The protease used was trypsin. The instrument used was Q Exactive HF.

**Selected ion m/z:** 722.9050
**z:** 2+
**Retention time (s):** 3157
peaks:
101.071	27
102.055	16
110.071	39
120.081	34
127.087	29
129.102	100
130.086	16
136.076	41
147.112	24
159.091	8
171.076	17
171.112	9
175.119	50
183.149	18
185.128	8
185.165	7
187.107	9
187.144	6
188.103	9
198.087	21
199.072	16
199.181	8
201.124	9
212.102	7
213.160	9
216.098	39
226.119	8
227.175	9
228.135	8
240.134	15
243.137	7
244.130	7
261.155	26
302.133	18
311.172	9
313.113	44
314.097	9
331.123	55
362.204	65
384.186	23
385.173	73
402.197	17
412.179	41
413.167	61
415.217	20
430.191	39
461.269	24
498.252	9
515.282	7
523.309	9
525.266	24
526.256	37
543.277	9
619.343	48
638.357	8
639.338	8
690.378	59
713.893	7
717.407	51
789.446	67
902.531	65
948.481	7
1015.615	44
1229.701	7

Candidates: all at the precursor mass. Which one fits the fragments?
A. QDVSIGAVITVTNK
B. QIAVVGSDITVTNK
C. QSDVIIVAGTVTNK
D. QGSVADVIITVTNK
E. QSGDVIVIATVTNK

C - QSDVIIVAGTVTNK. Looking at matched b and y ions, we get 8 for A, 4 for B, 14 for C, 4 for D and 6 for E.

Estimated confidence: 99%
Labelled peaks: 101.071 [a1], 129.102 [y1-H2O], 130.086 [y1-NH3], 147.112 [y1], 171.112 [int. VA], 185.165 [int. VI-CO], 188.103 [a2], 198.087 [b2-H2O], 199.072 [b2-NH3], 199.181 [int. II-CO], 201.124 [int. TV], 213.160 [int. VI], 216.098 [b2], 227.175 [int. II], 228.135 [int. VAG], 244.130 [y2-NH3], 261.155 [y2], 302.133 [int. SDV], 313.113 [b3-H2O], 314.097 [b3-NH3], 331.123 [b3], 362.204 [y3], 402.197 [a4], 412.179 [b4-H2O], 413.167 [b4-NH3], 415.217 [int. SDVI], 430.191 [b4], 461.269 [y4], 515.282 [a5], 525.266 [b5-H2O], 526.256 [b5-NH3], 543.277 [b5], 619.343 [y6], 638.357 [b6-H2O], 639.338 [b6-NH3], 690.378 [y7], 713.893 [prec-H2O(2+)], 789.446 [y8], 902.531 [y9], 1015.615 [y10], 1229.701 [y12]